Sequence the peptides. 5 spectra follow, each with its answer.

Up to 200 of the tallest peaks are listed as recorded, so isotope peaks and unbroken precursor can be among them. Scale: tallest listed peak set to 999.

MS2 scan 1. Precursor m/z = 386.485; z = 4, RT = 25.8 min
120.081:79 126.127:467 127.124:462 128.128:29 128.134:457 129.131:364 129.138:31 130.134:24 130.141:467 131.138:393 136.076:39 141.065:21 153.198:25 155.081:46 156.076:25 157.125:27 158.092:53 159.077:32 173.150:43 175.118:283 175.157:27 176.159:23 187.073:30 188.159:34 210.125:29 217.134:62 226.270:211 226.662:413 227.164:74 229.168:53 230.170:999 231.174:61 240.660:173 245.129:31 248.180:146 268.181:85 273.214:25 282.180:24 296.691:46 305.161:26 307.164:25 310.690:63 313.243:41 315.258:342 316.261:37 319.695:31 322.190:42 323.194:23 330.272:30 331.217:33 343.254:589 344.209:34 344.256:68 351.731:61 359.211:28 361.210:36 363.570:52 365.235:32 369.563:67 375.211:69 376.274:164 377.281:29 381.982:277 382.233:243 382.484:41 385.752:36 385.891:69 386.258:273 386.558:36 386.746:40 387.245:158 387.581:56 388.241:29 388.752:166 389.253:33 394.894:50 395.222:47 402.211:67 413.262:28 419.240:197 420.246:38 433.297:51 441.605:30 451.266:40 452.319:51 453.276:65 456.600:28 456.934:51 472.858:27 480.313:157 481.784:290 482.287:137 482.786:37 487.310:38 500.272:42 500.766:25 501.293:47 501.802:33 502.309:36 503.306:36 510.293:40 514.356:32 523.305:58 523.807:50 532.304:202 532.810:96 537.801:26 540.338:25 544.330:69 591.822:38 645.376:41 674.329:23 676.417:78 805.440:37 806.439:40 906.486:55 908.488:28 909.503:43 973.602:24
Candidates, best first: {"[+229.1629]-IHTGEK[+229.1629]PFR": "98%"}
Modifications: a TMT 6/10/11-plex tag on the N-terminus and a TMT 6/10/11-plex tag on K6
Labelled peaks:
175.118	y1
322.190	y2
419.240	y3
210.125	y3^2
388.752	y4^2
453.276	y5^2
481.784	y6^2
532.304	y7^2
343.254	b1
480.313	b2
240.660	b2^2
319.695	b4^2
456.934	b8^3
158.092	y1-NH3
305.161	y2-NH3
402.211	y3-NH3
523.305	y7-H2O^2
282.180	b3-H2O^2
310.690	b4-H2O^2
375.211	b5-H2O^2
315.258	a1
452.319	a2
381.982	precursor-H2O^4
141.065	TG-H2O internal
159.077	TG internal
217.134	PF-CO internal
245.129	PF internal
487.310	EK[+229.1629] internal
544.330	GEK[+229.1629] internal
645.376	TGEK[+229.1629] internal
120.081	imm F
230.170	tag ion
126.127	tag reporter
127.124	tag reporter
128.128	tag reporter
128.134	tag reporter
129.131	tag reporter
129.138	tag reporter
130.134	tag reporter
130.141	tag reporter
131.138	tag reporter
231.174	tag ion M+1
316.261	a1 M+1
344.256	b1 M+1
382.233	precursor-H2O^4 M+1
382.484	precursor-H2O^4 M+2
389.253	y4^2 M+1
420.246	y3 M+1
482.287	y6^2 M+1
482.786	y6^2 M+2
523.807	y7-H2O^2 M+1
532.810	y7^2 M+1

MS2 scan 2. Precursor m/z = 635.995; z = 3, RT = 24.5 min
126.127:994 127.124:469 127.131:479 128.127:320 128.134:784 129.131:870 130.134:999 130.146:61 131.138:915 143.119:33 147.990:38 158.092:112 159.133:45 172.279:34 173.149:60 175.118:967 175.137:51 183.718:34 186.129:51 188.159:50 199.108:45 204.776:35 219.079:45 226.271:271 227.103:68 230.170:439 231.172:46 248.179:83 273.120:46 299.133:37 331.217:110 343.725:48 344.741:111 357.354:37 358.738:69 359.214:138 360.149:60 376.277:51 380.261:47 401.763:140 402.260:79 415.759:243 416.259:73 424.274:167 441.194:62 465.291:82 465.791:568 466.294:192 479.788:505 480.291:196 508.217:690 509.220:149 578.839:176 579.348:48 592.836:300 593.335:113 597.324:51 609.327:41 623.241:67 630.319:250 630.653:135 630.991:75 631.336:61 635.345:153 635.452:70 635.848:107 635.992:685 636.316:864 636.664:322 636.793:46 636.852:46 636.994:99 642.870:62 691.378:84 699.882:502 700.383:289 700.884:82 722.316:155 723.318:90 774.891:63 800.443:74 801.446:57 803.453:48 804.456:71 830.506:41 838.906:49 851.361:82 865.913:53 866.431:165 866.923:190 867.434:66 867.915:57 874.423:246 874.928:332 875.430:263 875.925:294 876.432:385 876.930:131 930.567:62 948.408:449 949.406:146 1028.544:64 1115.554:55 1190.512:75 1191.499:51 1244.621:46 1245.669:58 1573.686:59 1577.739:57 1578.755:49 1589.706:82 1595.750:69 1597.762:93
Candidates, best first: {"[+229.1629]-EK[+229.1629]NQPEVDMSDR": "99%"}
Modifications: a TMT 6/10/11-plex tag on the N-terminus and a TMT 6/10/11-plex tag on K2
Labelled peaks:
175.118	y1
508.217	y4
623.241	y5
722.316	y6
851.361	y7
948.408	y8
1190.512	y10
359.214	b1
358.738	b2^2
830.506	b3
415.759	b3^2
479.788	b4^2
592.836	b6^2
699.882	b8^2
866.431	b11^2
158.092	y1-NH3
273.120	y2-NH3
360.149	y3-NH3
331.217	a1
630.319	precursor-NH3^3
635.992	precursor^3
199.108	PE-CO internal
219.079	MS internal
227.103	PE internal
441.194	PEVD internal
230.170	tag ion
126.127	tag reporter
127.124	tag reporter
127.131	tag reporter
128.127	tag reporter
128.134	tag reporter
129.131	tag reporter
130.134	tag reporter
130.146	tag reporter
131.138	tag reporter
231.172	tag ion M+1
416.259	b3^2 M+1
480.291	b4^2 M+1
509.220	y4 M+1
593.335	b6^2 M+1
630.653	precursor-NH3^3 M+1
630.991	precursor-NH3^3 M+2
700.383	b8^2 M+1
700.884	b8^2 M+2
723.318	y6 M+1
949.406	y8 M+1

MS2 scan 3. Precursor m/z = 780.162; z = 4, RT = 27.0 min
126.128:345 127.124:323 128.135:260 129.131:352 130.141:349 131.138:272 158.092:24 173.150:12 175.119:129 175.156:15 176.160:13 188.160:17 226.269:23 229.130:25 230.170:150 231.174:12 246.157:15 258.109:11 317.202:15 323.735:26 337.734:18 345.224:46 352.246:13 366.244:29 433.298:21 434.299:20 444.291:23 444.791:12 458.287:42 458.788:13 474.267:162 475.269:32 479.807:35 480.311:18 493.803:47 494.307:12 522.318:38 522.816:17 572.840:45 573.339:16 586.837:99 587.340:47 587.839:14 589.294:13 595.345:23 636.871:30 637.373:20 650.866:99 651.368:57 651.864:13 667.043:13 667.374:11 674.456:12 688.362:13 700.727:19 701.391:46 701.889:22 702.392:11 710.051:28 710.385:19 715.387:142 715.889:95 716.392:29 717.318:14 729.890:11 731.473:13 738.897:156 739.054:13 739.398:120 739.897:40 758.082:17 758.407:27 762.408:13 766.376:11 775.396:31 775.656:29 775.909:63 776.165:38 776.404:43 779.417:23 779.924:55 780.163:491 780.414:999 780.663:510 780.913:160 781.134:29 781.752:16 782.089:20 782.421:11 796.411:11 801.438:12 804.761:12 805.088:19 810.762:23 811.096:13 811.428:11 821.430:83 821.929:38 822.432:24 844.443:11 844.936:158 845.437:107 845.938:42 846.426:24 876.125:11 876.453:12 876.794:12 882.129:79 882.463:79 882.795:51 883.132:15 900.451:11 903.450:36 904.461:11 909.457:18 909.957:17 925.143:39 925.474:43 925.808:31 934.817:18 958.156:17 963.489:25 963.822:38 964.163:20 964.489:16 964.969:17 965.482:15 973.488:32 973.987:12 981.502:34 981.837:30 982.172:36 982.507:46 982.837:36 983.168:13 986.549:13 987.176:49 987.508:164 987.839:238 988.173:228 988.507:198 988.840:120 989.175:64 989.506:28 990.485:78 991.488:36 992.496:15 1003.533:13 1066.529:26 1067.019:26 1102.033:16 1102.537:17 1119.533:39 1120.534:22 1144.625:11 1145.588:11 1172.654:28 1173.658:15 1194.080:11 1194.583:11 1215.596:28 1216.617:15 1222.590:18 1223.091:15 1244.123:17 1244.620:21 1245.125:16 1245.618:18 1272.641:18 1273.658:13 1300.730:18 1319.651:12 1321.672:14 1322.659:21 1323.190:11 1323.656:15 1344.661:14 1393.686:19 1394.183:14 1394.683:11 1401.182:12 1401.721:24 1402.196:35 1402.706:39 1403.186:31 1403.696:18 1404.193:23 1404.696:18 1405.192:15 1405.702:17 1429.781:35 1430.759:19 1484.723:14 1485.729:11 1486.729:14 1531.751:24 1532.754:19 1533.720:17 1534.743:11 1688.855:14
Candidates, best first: {"[+229.1629]-SK[+229.1629]GPSAGEQEPDK[+229.1629]ESGASVDEVAR": "99%"}
Modifications: a TMT 6/10/11-plex tag on the N-terminus, a TMT 6/10/11-plex tag on K2 and a TMT 6/10/11-plex tag on K13
Labelled peaks:
175.119	y1
246.157	y2
345.224	y3
474.267	y4
589.294	y5
688.362	y6
775.396	y7
846.426	y8
903.450	y9
990.485	y10
1119.533	y11
738.897	y12^2
796.411	y13^2
1688.855	y14
844.936	y14^2
909.457	y15^2
973.488	y16^2
1066.529	y18^2
1102.033	y19^2
1194.080	y21^2
1222.590	y22^2
317.202	b1
674.456	b2
337.734	b2^2
731.473	b3
366.244	b3^2
458.287	b5^2
493.803	b6^2
522.318	b7^2
1172.654	b8
586.837	b8^2
1300.730	b9
650.866	b9^2
1429.781	b10
715.387	b10^2
821.430	b12^2
667.043	b13^3
710.051	b14^3
739.054	b15^3
758.082	b16^3
810.762	b18^3
882.129	b20^3
925.143	b21^3
958.156	b22^3
158.092	y1-NH3
229.130	y2-NH3
729.890	y12-H2O^2
900.451	y15-H2O^2
964.969	y16-NH3^2
775.656	precursor-H2O^4
775.909	precursor-NH3^4
780.163	precursor^4
258.109	EQ internal
230.170	tag ion
126.128	tag reporter
127.124	tag reporter
128.135	tag reporter
129.131	tag reporter
130.141	tag reporter
131.138	tag reporter
231.174	tag ion M+1
458.788	b5^2 M+1
475.269	y4 M+1
494.307	b6^2 M+1
522.816	b7^2 M+1
587.340	b8^2 M+1
587.839	b8^2 M+2
651.368	b9^2 M+1
651.864	b9^2 M+2
667.374	b13^3 M+1
710.385	b14^3 M+1
715.889	b10^2 M+1
716.392	b10^2 M+2
739.398	y12^2 M+1
739.897	y12^2 M+2
776.165	precursor-NH3^4 M+1
780.414	precursor^4 M+1
780.663	precursor^4 M+2
780.913	precursor^4 M+3
811.096	b18^3 M+1
811.428	b18^3 M+2
821.929	b12^2 M+1
822.432	b12^2 M+2
845.437	y14^2 M+1
845.938	y14^2 M+2
882.463	b20^3 M+1
882.795	b20^3 M+2
883.132	b20^3 M+3
904.461	y9 M+1
909.957	y15^2 M+1
925.474	b21^3 M+1
925.808	b21^3 M+2
973.987	y16^2 M+1
991.488	y10 M+1
992.496	y10 M+2
1102.537	y19^2 M+1
1120.534	y11 M+1
1173.658	b8 M+1
1194.583	y21^2 M+1
1223.091	y22^2 M+1

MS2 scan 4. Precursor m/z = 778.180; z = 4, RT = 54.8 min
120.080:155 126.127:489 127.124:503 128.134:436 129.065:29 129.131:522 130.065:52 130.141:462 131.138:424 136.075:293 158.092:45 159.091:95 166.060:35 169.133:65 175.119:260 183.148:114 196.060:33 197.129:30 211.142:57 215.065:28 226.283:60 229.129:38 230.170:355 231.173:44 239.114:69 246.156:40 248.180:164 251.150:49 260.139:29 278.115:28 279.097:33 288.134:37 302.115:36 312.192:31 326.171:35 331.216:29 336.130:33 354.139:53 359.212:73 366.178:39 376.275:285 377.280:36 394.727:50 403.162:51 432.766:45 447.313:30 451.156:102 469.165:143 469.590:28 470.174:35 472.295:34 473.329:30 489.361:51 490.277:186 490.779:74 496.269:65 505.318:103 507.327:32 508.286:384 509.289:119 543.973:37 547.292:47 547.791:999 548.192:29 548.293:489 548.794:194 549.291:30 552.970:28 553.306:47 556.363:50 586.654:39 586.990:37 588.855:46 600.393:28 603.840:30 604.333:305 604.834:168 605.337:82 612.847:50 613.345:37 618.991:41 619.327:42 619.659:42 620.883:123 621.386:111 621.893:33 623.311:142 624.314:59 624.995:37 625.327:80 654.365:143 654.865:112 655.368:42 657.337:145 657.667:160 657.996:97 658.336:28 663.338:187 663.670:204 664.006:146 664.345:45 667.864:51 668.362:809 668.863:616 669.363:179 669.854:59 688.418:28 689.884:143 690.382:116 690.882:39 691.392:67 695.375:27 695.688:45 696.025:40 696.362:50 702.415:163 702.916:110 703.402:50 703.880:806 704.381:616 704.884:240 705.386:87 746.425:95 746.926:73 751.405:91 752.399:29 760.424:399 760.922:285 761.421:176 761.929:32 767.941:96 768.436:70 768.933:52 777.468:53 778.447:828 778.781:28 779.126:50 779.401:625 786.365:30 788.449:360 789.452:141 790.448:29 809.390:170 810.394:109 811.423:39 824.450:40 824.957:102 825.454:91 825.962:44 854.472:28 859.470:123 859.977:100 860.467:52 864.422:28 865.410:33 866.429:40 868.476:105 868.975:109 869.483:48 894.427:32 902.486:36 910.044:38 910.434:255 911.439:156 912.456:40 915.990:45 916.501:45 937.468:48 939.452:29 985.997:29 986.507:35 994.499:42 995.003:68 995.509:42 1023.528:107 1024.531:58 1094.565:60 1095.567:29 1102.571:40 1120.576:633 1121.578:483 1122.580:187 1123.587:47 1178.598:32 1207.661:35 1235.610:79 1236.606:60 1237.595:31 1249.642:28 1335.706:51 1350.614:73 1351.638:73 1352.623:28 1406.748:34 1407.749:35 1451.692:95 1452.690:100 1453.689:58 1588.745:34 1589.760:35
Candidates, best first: {"[+229.1629]-LK[+229.1629]NPTVEYMNSIYNPVPWEK[+229.1629]": "90%"}
Modifications: a TMT 6/10/11-plex tag on the N-terminus, a TMT 6/10/11-plex tag on K2 and a TMT 6/10/11-plex tag on K20
Labelled peaks:
376.275	y1
505.318	y2
788.449	y4
394.727	y4^2
556.363	b6^2
620.883	b7^2
702.415	b8^2
767.941	b9^2
824.957	b10^2
868.476	b11^2
859.470	b11-H2O^2
136.075	imm Y
159.091	imm W
230.170	tag ion
126.127	tag reporter
127.124	tag reporter
128.134	tag reporter
129.131	tag reporter
130.141	tag reporter
131.138	tag reporter
231.173	tag ion M+1
377.280	y1 M+1
621.386	b7^2 M+1
621.893	b7^2 M+2
702.916	b8^2 M+1
768.436	b9^2 M+1
768.933	b9^2 M+2
789.452	y4 M+1
790.448	y4 M+2
825.454	b10^2 M+1
825.962	b10^2 M+2
859.977	b11-H2O^2 M+1
868.975	b11^2 M+1
869.483	b11^2 M+2

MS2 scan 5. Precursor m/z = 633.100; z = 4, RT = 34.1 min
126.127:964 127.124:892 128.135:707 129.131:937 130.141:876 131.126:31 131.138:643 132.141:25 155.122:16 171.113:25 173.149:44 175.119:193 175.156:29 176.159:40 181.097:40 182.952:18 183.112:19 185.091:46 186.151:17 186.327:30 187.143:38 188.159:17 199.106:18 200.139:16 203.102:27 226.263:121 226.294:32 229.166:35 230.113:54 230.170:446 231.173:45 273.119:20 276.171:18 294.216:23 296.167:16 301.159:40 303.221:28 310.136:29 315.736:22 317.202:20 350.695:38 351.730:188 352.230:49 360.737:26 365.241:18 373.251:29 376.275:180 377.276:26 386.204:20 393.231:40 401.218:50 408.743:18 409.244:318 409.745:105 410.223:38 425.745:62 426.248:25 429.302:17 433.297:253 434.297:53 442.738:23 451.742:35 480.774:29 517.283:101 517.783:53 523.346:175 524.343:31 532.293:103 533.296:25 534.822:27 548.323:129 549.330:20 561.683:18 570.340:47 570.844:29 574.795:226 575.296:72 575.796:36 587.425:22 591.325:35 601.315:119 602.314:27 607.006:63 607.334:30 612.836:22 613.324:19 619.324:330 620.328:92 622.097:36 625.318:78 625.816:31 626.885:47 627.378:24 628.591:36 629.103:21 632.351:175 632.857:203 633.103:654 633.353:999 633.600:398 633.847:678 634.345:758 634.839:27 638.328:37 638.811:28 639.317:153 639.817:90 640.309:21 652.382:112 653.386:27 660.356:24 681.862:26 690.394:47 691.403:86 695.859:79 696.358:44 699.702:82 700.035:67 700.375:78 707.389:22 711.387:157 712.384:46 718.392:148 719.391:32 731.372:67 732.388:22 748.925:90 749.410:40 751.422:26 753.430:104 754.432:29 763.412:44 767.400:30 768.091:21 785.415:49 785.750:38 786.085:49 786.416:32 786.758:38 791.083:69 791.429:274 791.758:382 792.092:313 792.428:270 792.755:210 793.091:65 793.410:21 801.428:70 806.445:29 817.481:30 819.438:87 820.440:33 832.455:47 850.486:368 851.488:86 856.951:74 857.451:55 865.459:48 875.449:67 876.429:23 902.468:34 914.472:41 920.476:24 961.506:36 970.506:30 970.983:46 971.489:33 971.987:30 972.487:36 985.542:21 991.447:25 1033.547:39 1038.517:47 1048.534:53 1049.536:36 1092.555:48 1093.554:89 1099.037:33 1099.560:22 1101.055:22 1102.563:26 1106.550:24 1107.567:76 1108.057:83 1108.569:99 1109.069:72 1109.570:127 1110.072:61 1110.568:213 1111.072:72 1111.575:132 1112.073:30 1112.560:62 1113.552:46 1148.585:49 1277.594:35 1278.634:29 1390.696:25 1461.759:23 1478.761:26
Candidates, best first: {"[+229.1629]-K[+229.1629]DDTDDEIAK[+229.1629]YDGK[+229.1629]": "99%"}
Modifications: a TMT 6/10/11-plex tag on the N-terminus, a TMT 6/10/11-plex tag on K1, a TMT 6/10/11-plex tag on K10 and a TMT 6/10/11-plex tag on K14
Labelled peaks:
376.275	y1
433.297	y2
548.323	y3
711.387	y4
534.822	y5^2
570.340	y6^2
626.885	y7^2
691.403	y8^2
748.925	y9^2
856.951	y11^2
914.472	y12^2
587.425	b1
294.216	b1^2
351.730	b2^2
817.481	b3
409.244	b3^2
1033.547	b5
517.283	b5^2
1148.585	b6
574.795	b6^2
639.317	b7^2
1390.696	b8
695.859	b8^2
1461.759	b9
731.372	b9^2
607.006	b10^3
699.702	b12^3
628.591	precursor-H2O^4
633.103	precursor^4
707.389	AK[+229.1629]YD internal
230.170	tag ion
126.127	tag reporter
127.124	tag reporter
128.135	tag reporter
129.131	tag reporter
130.141	tag reporter
131.138	tag reporter
132.141	tag reporter M+1
231.173	tag ion M+1
352.230	b2^2 M+1
377.276	y1 M+1
409.745	b3^2 M+1
434.297	y2 M+1
517.783	b5^2 M+1
549.330	y3 M+1
570.844	y6^2 M+1
575.296	b6^2 M+1
575.796	b6^2 M+2
633.353	precursor^4 M+1
633.600	precursor^4 M+2
633.847	precursor^4 M+3
639.817	b7^2 M+1
696.358	b8^2 M+1
700.035	b12^3 M+1
700.375	b12^3 M+2
712.384	y4 M+1
857.451	y11^2 M+1

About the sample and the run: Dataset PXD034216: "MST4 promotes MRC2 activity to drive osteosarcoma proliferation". The specimen is from Homo sapiens. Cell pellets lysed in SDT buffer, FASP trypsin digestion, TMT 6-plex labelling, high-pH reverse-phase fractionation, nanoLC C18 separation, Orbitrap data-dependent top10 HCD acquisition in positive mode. Experimental condition: strain: SaOS-2; material: osteosarcoma cells; tmt mix: MST4 overexpression and empty vector control, three replicates each. The digesting enzyme was trypsin. Run on Orbitrap Fusion, fragmented with HCD.